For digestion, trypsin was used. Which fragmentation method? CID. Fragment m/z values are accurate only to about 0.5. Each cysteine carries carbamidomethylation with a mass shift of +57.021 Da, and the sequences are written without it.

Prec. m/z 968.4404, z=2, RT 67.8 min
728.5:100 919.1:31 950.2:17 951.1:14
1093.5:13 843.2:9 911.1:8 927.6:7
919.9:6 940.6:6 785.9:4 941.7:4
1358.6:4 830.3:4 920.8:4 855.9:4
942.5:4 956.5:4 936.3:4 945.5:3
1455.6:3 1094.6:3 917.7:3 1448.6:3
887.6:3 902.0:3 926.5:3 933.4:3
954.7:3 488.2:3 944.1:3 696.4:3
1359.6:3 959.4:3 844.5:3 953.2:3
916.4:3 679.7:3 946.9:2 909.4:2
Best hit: DYSDPPPAPLFDM[Oxidation]GELR
Certainty: very likely
Calculated mass: 1934.8720 Da
Error: -3.0 ppm
Intensity explained: 50%
Bonds covered: 5 of 16
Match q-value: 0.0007
Neutral mass: 1934.866 Da
Residues whose order the peaks leave open: Y2-S3, P6-A8, P9-R17
Fragment annotation:
m/z 1093.5: y9
m/z 1358.6: y12
m/z 679.7: y12 2+
m/z 1455.6: y13
m/z 728.5: y13 2+
m/z 785.9: y14 2+
m/z 911.1: y16 2+
m/z 843.2: b8
m/z 959.4: precursor-H2O 2+
m/z 1094.6: y9 isotope
m/z 1359.6: y12 isotope